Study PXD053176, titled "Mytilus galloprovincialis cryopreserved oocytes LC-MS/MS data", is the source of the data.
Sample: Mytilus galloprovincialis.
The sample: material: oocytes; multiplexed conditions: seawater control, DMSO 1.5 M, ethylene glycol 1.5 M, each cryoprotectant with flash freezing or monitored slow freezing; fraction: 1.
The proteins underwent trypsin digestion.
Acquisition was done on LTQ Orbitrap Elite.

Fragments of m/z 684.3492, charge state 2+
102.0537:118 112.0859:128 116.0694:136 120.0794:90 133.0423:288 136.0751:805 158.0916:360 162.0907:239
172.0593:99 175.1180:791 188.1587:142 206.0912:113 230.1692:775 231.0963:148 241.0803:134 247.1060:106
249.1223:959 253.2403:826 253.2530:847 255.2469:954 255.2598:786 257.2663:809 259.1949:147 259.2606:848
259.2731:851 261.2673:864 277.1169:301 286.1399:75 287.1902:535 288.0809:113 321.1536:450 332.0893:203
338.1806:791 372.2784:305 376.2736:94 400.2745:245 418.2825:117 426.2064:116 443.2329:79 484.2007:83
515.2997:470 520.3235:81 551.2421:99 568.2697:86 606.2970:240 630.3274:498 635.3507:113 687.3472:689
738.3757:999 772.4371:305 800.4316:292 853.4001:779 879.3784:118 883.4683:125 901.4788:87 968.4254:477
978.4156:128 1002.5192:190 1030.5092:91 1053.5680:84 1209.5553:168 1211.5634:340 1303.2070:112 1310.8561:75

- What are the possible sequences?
  [TMT6plex]-GIN[Deamidated]DGLTEYR
Match confidence: 99%

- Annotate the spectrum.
  102.0537: imm(E)
112.0859: imm(R-NH3)
136.0751: imm(Y)
158.0916: y1-NH3+
175.1180: y1+
230.1692: intact tag
231.0963: internal-TE
259.1949: a1+
286.1399: internal-DGL
287.1902: b1+
288.0809: internal-N[Deamidated]DG
321.1536: y2-NH3+
338.1806: y2+
372.2784: a2+
400.2745: b2+
515.2997: b3+
551.2421: y4-NH3+
568.2697: y4+
630.3274: b4+
687.3472: b5+
738.3757: y6+
772.4371: a6+
800.4316: b6+
853.4001: y7+
883.4683: b7-H2O+
901.4788: b7+
968.4254: y8+

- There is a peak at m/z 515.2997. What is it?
  m/z 515.2997 is labelled b3+, which refers to the first 3 residues (GIN), charge 1+.

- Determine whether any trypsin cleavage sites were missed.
  Missed cleavages: none.

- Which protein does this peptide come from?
  CD109 antigen (MGAL_10B009140, A0A8B6GYA0), residues 615 to 624.

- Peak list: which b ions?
  b1, b2, b3, b4, b5, b6 and b7.